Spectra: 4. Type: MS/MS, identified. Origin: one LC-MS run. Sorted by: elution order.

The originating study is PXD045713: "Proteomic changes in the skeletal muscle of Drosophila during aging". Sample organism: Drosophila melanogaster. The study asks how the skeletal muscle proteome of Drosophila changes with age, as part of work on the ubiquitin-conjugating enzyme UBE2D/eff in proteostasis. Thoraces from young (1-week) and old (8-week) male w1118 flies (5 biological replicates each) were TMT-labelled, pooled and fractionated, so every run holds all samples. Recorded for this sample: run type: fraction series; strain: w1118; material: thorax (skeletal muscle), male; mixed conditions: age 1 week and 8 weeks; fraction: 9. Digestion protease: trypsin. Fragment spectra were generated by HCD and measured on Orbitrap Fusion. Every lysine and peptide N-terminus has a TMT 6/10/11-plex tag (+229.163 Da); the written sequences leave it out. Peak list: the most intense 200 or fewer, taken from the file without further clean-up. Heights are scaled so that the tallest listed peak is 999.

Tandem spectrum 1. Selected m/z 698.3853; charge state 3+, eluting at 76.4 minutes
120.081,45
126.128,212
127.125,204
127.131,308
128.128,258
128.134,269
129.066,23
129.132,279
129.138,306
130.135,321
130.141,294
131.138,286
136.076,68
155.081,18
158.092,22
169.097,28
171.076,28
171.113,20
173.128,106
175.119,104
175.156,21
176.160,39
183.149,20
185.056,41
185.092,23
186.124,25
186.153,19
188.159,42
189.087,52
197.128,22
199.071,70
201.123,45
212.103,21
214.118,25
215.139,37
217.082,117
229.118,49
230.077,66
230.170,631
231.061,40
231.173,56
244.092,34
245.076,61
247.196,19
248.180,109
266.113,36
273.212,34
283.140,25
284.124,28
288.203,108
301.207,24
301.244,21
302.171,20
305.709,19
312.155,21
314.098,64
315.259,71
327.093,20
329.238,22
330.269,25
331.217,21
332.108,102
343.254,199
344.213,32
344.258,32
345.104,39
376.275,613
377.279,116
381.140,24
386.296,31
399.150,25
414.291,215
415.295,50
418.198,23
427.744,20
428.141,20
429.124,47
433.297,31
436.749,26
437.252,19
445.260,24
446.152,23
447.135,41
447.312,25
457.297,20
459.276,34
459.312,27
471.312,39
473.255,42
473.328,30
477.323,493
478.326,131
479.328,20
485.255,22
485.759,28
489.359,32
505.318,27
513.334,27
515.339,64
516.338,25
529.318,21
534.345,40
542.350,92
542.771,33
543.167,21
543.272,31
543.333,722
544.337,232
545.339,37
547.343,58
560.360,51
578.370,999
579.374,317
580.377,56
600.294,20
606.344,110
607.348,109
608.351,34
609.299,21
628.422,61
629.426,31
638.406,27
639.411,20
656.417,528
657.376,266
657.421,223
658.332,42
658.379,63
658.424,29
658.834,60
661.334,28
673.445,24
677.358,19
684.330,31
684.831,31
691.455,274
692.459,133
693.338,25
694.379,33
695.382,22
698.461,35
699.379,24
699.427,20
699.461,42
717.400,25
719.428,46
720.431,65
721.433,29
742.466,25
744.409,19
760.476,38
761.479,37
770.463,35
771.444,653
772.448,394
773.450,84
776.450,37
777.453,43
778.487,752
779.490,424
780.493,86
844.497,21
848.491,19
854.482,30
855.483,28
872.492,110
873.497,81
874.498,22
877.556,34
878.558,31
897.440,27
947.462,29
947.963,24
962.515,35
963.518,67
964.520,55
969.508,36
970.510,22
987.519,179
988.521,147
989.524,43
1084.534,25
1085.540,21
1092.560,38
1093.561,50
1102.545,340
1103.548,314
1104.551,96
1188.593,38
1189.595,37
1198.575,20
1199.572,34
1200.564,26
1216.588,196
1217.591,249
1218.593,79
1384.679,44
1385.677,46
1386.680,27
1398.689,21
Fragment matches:
126.128  reporter
127.125  reporter
127.131  reporter
128.128  reporter
128.134  reporter
129.132  reporter
129.138  reporter
130.135  reporter
130.141  reporter
131.138  reporter
173.128  internal SI-CO
186.124  internal NV-CO
189.087  internal DT-CO
197.128  internal IT-H2O
199.071  internal DT-H2O
201.123  internal SI
214.118  internal NV
215.139  internal IT
217.082  internal DT
229.118  internal ID
230.077  internal DN
230.170  tag ion
231.061  internal DD
231.173  tag ion isotope
302.171  internal SIT
314.098  internal DTD-H2O
315.259  a1
332.108  internal DTD
343.254  b1
344.258  b1 isotope
345.104  internal DDN
376.275  y1
377.279  y1 isotope
386.296  a2
414.291  b2
415.295  b2 isotope
446.152  internal TDDN
447.135  internal DTDD
459.312  y2-H2O
477.323  y2
478.326  y2 isotope
479.328  y2 2nd isotope
515.339  a3
516.338  a3 isotope
543.333  b3
544.337  b3 isotope
545.339  b3 2nd isotope
560.360  y3-H2O
578.370  y3
579.374  y3 isotope
580.377  y3 2nd isotope
628.422  a4
629.426  a4 isotope
638.406  b4-H2O
639.411  b4-H2O isotope
656.417  b4
657.421  b4 isotope
658.424  b4 2nd isotope
673.445  y4-H2O
691.455  y4
692.459  y4 isotope
760.476  y5-H2O
761.479  y5-H2O isotope
771.444  b5
772.448  b5 isotope
773.450  b5 2nd isotope
778.487  y5
779.490  y5 isotope
780.493  y5 2nd isotope
844.497  a6
854.482  b6-H2O
855.483  b6-H2O isotope
872.492  b6
873.497  b6 isotope
874.498  b6 2nd isotope
877.556  y6
878.558  y6 isotope
969.508  b7-H2O
970.510  b7-H2O isotope
987.519  b7
988.521  b7 isotope
989.524  b7 2nd isotope
1084.534  b8-H2O
1085.540  b8-H2O isotope
1102.545  b8
1103.548  b8 isotope
1104.551  b8 2nd isotope
1188.593  a9
1189.595  a9 isotope
1198.575  b9-H2O
1199.572  b9-NH3
1216.588  b9
1217.591  b9 isotope
1218.593  b9 2nd isotope
1384.679  b11-H2O
1385.677  b11-H2O isotope
1386.680  b11-H2O 2nd isotope
Top hit: LAEIDTDDNVSITTK, very strong

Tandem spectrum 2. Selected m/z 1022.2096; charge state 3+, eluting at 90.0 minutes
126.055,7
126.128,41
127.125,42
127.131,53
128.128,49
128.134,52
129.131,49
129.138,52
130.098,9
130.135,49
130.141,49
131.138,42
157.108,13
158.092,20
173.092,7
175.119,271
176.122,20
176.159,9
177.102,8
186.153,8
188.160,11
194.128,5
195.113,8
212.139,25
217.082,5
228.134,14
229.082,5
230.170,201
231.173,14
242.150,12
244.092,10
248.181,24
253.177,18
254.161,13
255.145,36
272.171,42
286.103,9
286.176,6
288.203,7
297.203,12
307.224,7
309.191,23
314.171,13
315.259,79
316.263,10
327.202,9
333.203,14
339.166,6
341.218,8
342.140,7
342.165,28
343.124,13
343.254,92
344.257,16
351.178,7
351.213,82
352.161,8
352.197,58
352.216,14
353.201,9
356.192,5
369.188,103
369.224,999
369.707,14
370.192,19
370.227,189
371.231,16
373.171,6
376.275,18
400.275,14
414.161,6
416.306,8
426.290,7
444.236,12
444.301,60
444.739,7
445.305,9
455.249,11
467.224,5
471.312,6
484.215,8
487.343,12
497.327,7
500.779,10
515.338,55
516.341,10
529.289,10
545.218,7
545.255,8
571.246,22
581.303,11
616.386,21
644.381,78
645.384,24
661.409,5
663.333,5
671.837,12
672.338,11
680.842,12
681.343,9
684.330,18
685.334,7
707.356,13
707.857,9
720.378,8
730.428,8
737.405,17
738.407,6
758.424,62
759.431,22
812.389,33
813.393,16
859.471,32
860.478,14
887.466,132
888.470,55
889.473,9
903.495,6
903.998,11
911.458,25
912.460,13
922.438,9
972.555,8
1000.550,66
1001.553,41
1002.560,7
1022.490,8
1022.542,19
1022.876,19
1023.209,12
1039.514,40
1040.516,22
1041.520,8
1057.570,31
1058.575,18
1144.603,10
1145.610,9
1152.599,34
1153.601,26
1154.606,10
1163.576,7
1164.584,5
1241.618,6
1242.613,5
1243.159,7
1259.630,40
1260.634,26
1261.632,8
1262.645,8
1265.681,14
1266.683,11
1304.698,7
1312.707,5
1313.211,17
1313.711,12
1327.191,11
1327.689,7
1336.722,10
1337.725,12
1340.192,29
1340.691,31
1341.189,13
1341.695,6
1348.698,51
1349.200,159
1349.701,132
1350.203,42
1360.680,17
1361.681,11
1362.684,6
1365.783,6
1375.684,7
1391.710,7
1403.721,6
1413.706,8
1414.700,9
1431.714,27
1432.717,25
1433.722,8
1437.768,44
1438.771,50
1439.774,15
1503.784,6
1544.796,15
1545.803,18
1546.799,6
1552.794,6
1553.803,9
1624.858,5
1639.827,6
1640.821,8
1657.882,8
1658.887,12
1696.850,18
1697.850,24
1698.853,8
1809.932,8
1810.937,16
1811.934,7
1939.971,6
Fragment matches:
126.128  reporter
127.125  reporter
127.131  reporter
128.128  reporter
128.134  reporter
129.131  reporter
129.138  reporter
130.135  reporter
130.141  reporter
131.138  reporter
157.108  y1-H2O
158.092  y1-NH3
173.092  internal TA
175.119  y1
176.122  y1 isotope
195.113  internal PP
217.082  internal DT
228.134  internal QV
230.170  tag ion
231.173  tag ion isotope
242.150  internal IQ
244.092  internal EN
254.161  y2-H2O
255.145  y2-NH3
272.171  y2
286.176  internal TAI
315.259  a1
316.263  a1 isotope
341.218  internal IQV
343.254  b1
344.257  b1 isotope
351.213  y3-H2O
352.197  y3-NH3
352.216  y3-H2O isotope
353.201  y3-NH3 isotope
356.192  internal QVQ
369.188  internal DRP
369.224  y3
370.192  internal DRP isotope
370.227  y3 isotope
371.231  y3 2nd isotope
373.171  internal LGSD
416.306  a2
426.290  b2-H2O
444.301  b2
445.305  b2 isotope
467.224  y4-NH3
484.215  internal DRPD
487.343  a3
497.327  b3-H2O
515.338  b3
516.341  b3 isotope
581.303  y5
616.386  a4
644.381  b4
645.384  b4 isotope
720.378  y6-NH3
730.428  a5
737.405  y6
738.407  y6 isotope
758.424  b5
759.431  b5 isotope
859.471  a6
860.478  a6 isotope
887.466  b6
888.470  b6 isotope
889.473  b6 2nd isotope
903.495  y16^2+
903.998  y16^2+ isotope
922.438  y8-NH3
972.555  a7
1000.550  b7
1001.553  b7 isotope
1002.560  b7 2nd isotope
1057.570  b8
1058.575  b8 isotope
1144.603  b9
1145.610  b9 isotope
1163.576  y10-NH3
1164.584  y10-NH3 isotope
1241.618  b10-H2O
1242.613  b10-H2O isotope
1259.630  b10
1260.634  b10 isotope
1261.632  b10 2nd isotope
1262.645  b10 3rd isotope
1340.192  b23-NH3^2+
1340.691  b23-NH3^2+ isotope
1341.189  b23-NH3^2+ 2nd isotope
1341.695  b23-NH3^2+ 3rd isotope
1348.698  b23^2+
1349.200  b23^2+ isotope
1349.701  b23^2+ 2nd isotope
1350.203  b23^2+ 3rd isotope
1360.680  b11
1361.681  b11 isotope
1362.684  b11 2nd isotope
1403.721  a12
1413.706  b12-H2O
1414.700  b12-NH3
1431.714  b12
1432.717  b12 isotope
1433.722  b12 2nd isotope
1503.784  y13-NH3
1544.796  b13
1545.803  b13 isotope
1546.799  b13 2nd isotope
1657.882  b14
1658.887  b14 isotope
Top hit: ITAENELGSDTAIIQVQISDRPDPPR, very strong

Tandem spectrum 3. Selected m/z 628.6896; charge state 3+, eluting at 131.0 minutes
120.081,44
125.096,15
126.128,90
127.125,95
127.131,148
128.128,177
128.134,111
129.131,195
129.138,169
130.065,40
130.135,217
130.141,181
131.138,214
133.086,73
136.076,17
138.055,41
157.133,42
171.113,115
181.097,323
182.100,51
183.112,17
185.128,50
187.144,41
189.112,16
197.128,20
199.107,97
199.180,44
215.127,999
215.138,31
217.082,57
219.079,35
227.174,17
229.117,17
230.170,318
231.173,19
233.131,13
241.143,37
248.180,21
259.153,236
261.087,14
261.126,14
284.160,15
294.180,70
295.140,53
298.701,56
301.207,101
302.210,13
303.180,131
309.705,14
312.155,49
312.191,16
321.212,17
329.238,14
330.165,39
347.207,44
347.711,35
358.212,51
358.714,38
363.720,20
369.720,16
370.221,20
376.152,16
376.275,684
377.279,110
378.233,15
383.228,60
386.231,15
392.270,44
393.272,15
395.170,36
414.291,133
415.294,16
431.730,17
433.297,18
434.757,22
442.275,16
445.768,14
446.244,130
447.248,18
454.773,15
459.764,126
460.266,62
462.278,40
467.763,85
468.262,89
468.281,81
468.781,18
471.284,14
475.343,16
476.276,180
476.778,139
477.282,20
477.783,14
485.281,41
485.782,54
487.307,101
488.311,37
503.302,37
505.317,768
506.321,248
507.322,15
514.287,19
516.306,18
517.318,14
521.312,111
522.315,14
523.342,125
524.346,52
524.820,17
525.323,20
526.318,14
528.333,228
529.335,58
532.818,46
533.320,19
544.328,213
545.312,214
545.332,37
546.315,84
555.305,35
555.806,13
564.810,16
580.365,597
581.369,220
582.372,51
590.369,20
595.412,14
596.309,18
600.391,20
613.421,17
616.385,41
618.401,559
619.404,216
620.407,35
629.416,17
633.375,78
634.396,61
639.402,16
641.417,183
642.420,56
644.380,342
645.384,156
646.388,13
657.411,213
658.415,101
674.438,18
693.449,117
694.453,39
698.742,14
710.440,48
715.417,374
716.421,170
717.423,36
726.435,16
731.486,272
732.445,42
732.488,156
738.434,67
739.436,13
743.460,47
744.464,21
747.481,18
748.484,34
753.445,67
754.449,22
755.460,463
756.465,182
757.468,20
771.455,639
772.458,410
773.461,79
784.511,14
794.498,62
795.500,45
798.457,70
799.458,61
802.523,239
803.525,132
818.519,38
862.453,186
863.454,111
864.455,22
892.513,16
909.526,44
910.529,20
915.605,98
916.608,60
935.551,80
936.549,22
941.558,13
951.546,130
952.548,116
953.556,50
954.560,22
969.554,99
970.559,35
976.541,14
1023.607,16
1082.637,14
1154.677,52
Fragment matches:
120.081  Imm-F
126.128  reporter
127.125  reporter
127.131  reporter
128.128  reporter
128.134  reporter
129.131  reporter
129.138  reporter
130.135  reporter
130.141  reporter
131.138  reporter
230.170  tag ion
231.173  tag ion isotope
312.155  internal LDT-H2O
330.165  internal LDT
376.152  internal M[Oxidation]LD
376.275  y1
377.279  y1 isotope
446.244  b2
447.248  b2 isotope
517.318  a3
523.342  y2
524.346  y2 isotope
545.312  b3
546.315  b3 isotope
580.365  y3
581.369  y3 isotope
582.372  y3 2nd isotope
616.385  a4
644.380  b4
645.384  b4 isotope
646.388  b4 2nd isotope
693.449  y4
694.453  y4 isotope
715.417  b5
716.421  b5 isotope
717.423  b5 2nd isotope
794.498  y5
795.500  y5 isotope
798.457  b6-CH4SO
799.458  b6-CH4SO isotope
862.453  b6
863.454  b6 isotope
864.455  b6 2nd isotope
909.526  y6
910.529  y6 isotope
Top hit: TDVVAM[Oxidation]LDTLGFK, very strong

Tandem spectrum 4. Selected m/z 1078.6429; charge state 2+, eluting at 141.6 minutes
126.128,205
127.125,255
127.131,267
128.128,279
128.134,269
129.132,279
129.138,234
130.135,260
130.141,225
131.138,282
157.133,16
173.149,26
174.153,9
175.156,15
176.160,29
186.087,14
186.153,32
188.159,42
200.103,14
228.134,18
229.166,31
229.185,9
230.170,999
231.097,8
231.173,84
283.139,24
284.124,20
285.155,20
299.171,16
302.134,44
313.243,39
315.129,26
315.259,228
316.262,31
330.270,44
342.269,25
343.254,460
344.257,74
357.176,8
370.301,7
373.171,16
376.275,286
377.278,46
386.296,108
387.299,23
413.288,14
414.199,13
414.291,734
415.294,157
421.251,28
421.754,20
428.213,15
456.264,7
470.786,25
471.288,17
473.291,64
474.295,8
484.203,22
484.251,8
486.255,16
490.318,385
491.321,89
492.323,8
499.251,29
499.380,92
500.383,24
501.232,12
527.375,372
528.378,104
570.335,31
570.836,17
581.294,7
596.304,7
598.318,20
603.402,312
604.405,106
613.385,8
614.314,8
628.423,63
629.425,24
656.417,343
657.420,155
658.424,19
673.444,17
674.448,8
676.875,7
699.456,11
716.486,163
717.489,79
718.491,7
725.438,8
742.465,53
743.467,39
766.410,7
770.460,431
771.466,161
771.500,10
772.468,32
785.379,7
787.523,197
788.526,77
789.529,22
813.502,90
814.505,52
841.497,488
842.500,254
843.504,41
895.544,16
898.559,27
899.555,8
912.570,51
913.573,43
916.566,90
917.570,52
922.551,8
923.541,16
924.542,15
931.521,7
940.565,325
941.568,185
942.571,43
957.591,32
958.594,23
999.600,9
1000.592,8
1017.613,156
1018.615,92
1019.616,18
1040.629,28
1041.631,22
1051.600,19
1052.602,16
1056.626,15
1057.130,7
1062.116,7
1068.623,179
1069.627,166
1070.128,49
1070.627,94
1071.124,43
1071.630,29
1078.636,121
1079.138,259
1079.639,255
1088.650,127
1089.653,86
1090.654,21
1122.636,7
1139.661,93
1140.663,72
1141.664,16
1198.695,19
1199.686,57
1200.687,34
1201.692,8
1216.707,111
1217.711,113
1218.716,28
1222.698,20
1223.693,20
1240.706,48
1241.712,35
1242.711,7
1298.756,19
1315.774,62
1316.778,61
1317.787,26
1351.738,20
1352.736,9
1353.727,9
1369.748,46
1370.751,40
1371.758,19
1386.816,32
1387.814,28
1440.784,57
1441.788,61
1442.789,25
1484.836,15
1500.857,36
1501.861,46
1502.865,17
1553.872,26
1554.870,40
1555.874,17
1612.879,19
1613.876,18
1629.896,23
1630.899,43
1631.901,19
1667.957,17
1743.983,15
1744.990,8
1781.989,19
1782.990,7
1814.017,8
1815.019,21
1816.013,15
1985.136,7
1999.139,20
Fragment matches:
126.128  reporter
127.125  reporter
127.131  reporter
128.128  reporter
128.134  reporter
129.132  reporter
129.138  reporter
130.135  reporter
130.141  reporter
131.138  reporter
186.087  internal NA
200.103  internal QA
228.134  internal VQ
230.170  tag ion
231.097  internal TE
231.173  tag ion isotope
284.124  internal ATE-H2O
285.155  internal NAV
299.171  internal AVQ
302.134  internal ATE
315.129  internal ENA
315.259  a1
316.262  a1 isotope
343.254  b1
344.257  b1 isotope
357.176  internal IEN
373.171  internal ATEA
376.275  y1
377.278  y1 isotope
386.296  a2
387.299  a2 isotope
414.199  internal ENAV
414.291  b2
415.294  b2 isotope
428.213  internal AIEN
473.291  y2-NH3
474.295  y2-NH3 isotope
490.318  y2
491.321  y2 isotope
492.323  y2 2nd isotope
499.380  a3
500.383  a3 isotope
527.375  b3
528.378  b3 isotope
603.402  y3
604.405  y3 isotope
628.423  a4
629.425  a4 isotope
656.417  b4
657.420  b4 isotope
658.424  b4 2nd isotope
699.456  y4-NH3
716.486  y4
717.489  y4 isotope
718.491  y4 2nd isotope
742.465  a5
743.467  a5 isotope
770.460  b5
771.466  b5 isotope
772.468  b5 2nd isotope
787.523  y5
788.526  y5 isotope
789.529  y5 2nd isotope
813.502  a6
814.505  a6 isotope
841.497  b6
842.500  b6 isotope
843.504  b6 2nd isotope
898.559  y6-H2O
899.555  y6-H2O isotope
912.570  a7
913.573  a7 isotope
916.566  y6
917.570  y6 isotope
922.551  b7-H2O
923.541  b7-NH3
924.542  b7-NH3 isotope
940.565  b7
941.568  b7 isotope
942.571  b7 2nd isotope
999.600  y7-H2O
1017.613  y7
1018.615  y7 isotope
1019.616  y7 2nd isotope
1040.629  a8
1041.631  a8 isotope
1051.600  b8-NH3
1052.602  b8-NH3 isotope
1068.623  b8
1069.627  b8 isotope
1070.627  b8 2nd isotope
1071.630  b8 3rd isotope
1078.636  precursor^2+
1079.138  precursor^2+ isotope
1079.639  precursor^2+ 2nd isotope
1088.650  y8
1089.653  y8 isotope
1090.654  y8 2nd isotope
1122.636  b9-NH3
1139.661  b9
1140.663  b9 isotope
1141.664  b9 2nd isotope
1198.695  y9-H2O
1199.686  y9-NH3
1200.687  y9-NH3 isotope
1201.692  y9-NH3 2nd isotope
1216.707  y9
1217.711  y9 isotope
1218.716  y9 2nd isotope
1222.698  b10-H2O
1223.693  b10-H2O isotope
1240.706  b10
1241.712  b10 isotope
1242.711  b10 2nd isotope
1298.756  y10-NH3
1315.774  y10
1316.778  y10 isotope
1317.787  y10 2nd isotope
1351.738  b11-H2O
1352.736  b11-H2O isotope
1353.727  b11-H2O 2nd isotope
1369.748  b11
1370.751  b11 isotope
1371.758  b11 2nd isotope
1386.816  y11
1387.814  y11 isotope
1440.784  b12
1441.788  b12 isotope
1442.789  b12 2nd isotope
1500.857  y12
1501.861  y12 isotope
1502.865  y12 2nd isotope
1553.872  b13
1554.870  b13 isotope
1555.874  b13 2nd isotope
1612.879  y13-NH3
1613.876  y13-NH3 isotope
1629.896  y13
1630.899  y13 isotope
1631.901  y13 2nd isotope
1814.017  y15
Top hit: LAIENAVQATEALLNK, very strong